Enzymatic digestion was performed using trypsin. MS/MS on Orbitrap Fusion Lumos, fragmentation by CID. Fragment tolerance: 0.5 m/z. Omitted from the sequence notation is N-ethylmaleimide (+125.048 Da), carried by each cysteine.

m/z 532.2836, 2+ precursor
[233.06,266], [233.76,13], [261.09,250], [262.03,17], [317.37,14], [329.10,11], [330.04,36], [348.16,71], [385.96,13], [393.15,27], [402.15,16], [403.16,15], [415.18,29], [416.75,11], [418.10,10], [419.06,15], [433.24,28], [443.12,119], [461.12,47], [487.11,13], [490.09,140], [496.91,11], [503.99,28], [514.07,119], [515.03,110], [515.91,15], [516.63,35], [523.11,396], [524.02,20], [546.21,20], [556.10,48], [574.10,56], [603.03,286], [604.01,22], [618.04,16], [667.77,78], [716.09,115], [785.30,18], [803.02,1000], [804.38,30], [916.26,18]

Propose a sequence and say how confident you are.
FLSILCSR (very high)

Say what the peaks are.
803.02 is y6; 523.11 is p-H2O 2+; 603.03 is y4; 233.06 is a2; 261.09 is b2; 490.09 is y3; 443.12 is b4-H2O; 716.09 is y5; 348.16 is b3; 574.10 is b5; 556.10 is b5-H2O; 461.12 is b4; 330.04 is b3-H2O; 433.24 is a4; 393.15 is y6-H2O 2+; 604.01 is y4 isotope

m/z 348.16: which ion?
Ion: b3. m/z: 348.16. Corresponds to the first 3 residues (FLS), charge 1+.

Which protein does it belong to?
Annexin A4 (Anxa4, P97429), residues 193 to 200.

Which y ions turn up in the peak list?
y3, y4, y5 and y6.